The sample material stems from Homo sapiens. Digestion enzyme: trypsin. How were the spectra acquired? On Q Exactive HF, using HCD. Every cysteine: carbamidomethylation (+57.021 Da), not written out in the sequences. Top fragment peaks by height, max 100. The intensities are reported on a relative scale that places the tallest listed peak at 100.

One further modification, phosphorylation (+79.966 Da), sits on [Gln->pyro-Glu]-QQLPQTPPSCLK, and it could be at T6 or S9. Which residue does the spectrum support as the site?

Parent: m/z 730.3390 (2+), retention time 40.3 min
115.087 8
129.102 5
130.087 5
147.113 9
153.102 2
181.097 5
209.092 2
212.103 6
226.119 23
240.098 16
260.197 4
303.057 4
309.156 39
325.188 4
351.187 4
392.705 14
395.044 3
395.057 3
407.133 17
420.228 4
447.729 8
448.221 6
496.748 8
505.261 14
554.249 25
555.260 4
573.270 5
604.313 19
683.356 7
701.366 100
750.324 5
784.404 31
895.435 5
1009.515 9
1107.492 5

ion(s): y6^2+ at 351.187, y5 at 604.313 and y6 at 701.366 | fits: T6 | does not fit: S9. The modification is on T6: [Gln->pyro-Glu]-QQLPQT[Phospho]PPSCLK.

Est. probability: 99%
Ion assignments:
y1-H2O 129.102
y1-NH3 130.087
y1 147.113
a2 212.103
int PQ 226.119
b2 240.098
y2 260.197
a3 325.188
y6^2+ 351.187
y7-H3PO4^2+ 392.705
int PQT[Phospho] 407.133
y3 420.228
y9-H3PO4^2+ 505.261
y9^2+ 554.249
int PPSCL 555.260
y5 604.313
y6-H2O 683.356
y6 701.366
y7-H3PO4 784.404
y9-H3PO4 1009.515
y9 1107.492